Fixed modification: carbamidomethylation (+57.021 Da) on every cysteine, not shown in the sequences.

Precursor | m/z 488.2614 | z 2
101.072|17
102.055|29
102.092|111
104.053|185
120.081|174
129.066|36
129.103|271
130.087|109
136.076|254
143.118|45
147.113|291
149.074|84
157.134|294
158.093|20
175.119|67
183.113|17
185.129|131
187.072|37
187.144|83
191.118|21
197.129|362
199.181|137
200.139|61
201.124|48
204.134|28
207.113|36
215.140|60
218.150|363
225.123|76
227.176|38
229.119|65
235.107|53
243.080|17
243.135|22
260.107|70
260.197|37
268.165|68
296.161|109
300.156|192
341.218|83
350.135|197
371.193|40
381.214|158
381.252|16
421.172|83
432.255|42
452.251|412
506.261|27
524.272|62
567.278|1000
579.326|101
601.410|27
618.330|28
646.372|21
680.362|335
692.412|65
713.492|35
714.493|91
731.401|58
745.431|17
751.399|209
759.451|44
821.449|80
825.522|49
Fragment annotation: 147.113 y1 +K, 218.150 y2 +A, 381.214 y3 +Y, 452.251 y4 +A, 567.278 y5 +D, 680.362 y6 +L, 751.399 y7 +A, 225.123 b2 +(pyro)-QL, 296.161 b3 +A, 524.272 b5 +LD, 129.103 y1-H2O, 130.087 y1-NH3, 200.139 y2-H2O, 201.124 y2-NH3, 207.113 b2-H2O, 506.261 b5-H2O, 197.129 a2, 268.165 a3, 157.134 int LA-CO, 185.129 int LA, 187.072 int DA, 229.119 int LD, 235.107 int AY, 300.156 int ALD, 350.135 int DAY, 371.193 int ALDA, 421.172 int DAYA, 101.072 immonium Q, 136.076 immonium Y
Candidate peptides:
  (pyro)-QLALDAYAK: firm
Modified residues: cyclisation to pyroglutamate on the N-terminus
Chemical formula: C45H70N10O14
Error: +1.0 ppm
Bond coverage: 7 of 8
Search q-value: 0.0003
From protein: 14-3-3-like protein, putative (Tb11.01.1290, Q383X6)
Taxon: Trypanosoma brucei
Neutral mass: 974.508 Da

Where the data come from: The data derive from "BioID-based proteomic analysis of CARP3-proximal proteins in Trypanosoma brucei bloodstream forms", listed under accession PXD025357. The sample is from Trypanosoma brucei. Sample details: material: cells; time: bloodstream form. Protein cleavage by trypsin. Source instrument: Q Exactive. The software merged each recognised isotope cluster into one peak at charge 1.